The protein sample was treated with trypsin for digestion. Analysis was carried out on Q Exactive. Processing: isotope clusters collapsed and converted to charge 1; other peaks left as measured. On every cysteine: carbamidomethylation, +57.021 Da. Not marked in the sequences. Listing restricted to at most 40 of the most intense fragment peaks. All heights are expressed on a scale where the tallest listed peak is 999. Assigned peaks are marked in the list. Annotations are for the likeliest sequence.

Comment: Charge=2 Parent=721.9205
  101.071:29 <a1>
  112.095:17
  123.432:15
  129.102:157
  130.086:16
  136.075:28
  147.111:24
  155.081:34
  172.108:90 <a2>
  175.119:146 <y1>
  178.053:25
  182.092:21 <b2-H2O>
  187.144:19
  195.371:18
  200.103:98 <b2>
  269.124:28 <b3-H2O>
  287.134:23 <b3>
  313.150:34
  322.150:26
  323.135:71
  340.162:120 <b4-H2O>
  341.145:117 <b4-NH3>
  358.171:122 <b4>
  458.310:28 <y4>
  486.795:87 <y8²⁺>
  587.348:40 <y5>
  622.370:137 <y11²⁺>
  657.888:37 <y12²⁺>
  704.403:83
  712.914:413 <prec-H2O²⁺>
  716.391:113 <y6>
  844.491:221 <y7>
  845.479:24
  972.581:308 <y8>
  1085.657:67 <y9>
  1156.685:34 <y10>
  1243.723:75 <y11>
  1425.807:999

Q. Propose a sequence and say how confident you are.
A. QASAIKKEELVAR (firm)

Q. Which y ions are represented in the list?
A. y1, y4, y5, y6, y7, y8, y9, y10, y11 and y12.

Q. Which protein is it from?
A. Secretogranin-1 (CHGB, P05060), residues 204 to 216.